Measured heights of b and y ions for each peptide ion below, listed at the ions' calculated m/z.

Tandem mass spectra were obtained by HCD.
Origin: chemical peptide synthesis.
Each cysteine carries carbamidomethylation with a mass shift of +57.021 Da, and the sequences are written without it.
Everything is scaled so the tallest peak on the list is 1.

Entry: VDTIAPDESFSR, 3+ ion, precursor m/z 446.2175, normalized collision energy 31
175.12;0.20 <y1>
205.11;0.06 <y3^2>
215.10;0.05 <b2>
248.63;0.04 <y4^2>
262.15;0.55 <y2>
316.15;0.03 <b3>
409.22;0.76 <y3>
419.19;0.25 <y7^2>
429.23;0.02 <b4>
454.71;0.02 <y8^2>
496.25;1.00 <y4>
511.25;0.02 <y9^2>
625.29;0.42 <y5>
740.32;0.36 <y6>
837.37;0.13 <y7>
908.41;0.04 <y8>

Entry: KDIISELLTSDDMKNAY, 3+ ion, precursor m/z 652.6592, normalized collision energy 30
182.08;0.88 <y1>
244.13;0.06 <b2>
253.12;0.10 <y2>
357.21;0.08 <b3>
400.23;0.07 <b7^2>
470.30;0.21 <b4>
495.26;0.14 <y4>
507.30;0.15 <b9^2>
522.72;0.10 <y9^2>
626.30;0.13 <y5>
686.37;0.45 <b6>
741.32;0.18 <y6>
799.46;1.00 <b7>
852.43;0.28 <b15^2>
856.35;0.25 <y7>
887.95;0.30 <b16^2>
912.54;0.53 <b8>
943.38;0.37 <y8>
1013.59;0.10 <b9>
1044.43;0.25 <y9>

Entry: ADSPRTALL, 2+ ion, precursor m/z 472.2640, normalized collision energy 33
132.10;0.94 <y1>
187.07;0.55 <b2>
245.19;0.22 <y2>
274.10;0.07 <b3>
335.72;0.03 <y6^2>
350.17;0.06 <b7^2>
527.26;0.04 <b5>
573.37;0.07 <y5>
628.30;0.16 <b6>
670.42;0.82 <y6>
699.34;1.00 <b7>
757.46;0.99 <y7>
812.43;0.84 <b8>
872.48;0.26 <y8>

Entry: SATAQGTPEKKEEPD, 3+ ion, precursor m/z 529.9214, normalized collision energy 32
134.04;0.08 <y1>
159.08;0.64 <b2>
231.10;1.00 <y2>
260.12;0.13 <b3>
331.16;0.04 <b4>
459.22;0.04 <b5>
486.24;0.35 <b10^2>
536.76;0.05 <y9^2>
565.27;0.26 <y10^2>
617.28;0.09 <y5>
629.30;0.49 <y11^2>
664.82;0.58 <y12^2>
715.34;1.00 <y13^2>
745.37;0.10 <y6>
750.86;0.07 <y14^2>
971.47;0.37 <y8>
1072.52;0.03 <y9>
1129.54;0.13 <y10>

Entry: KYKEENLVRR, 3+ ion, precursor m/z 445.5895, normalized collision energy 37
175.12;0.35 <y1>
292.17;0.09 <b2>
329.21;0.11 <y5^2>
331.22;0.03 <y2>
393.73;0.18 <y6^2>
430.29;0.03 <y3>
458.25;0.23 <y7^2>
522.30;0.67 <y8^2>
543.37;0.02 <y4>
603.83;1.00 <y9^2>
657.42;0.04 <y5>
786.46;0.04 <y6>
915.50;0.07 <y7>

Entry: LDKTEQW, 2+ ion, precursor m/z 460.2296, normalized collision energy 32
205.10;1.00 <y1>
229.12;0.27 <b2>
333.16;0.11 <y2>
357.21;0.13 <b3>
458.26;0.14 <b4>
587.30;0.13 <b5>
691.34;0.48 <y5>
715.36;0.31 <b6>
806.37;0.80 <y6>

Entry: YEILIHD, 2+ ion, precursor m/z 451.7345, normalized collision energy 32
271.10;0.07 <y2>
293.11;0.26 <b2>
305.68;0.01 <y5^2>
384.19;1.00 <y3>
406.20;0.04 <b3>
497.27;0.17 <y4>
610.36;0.20 <y5>
739.40;0.17 <y6>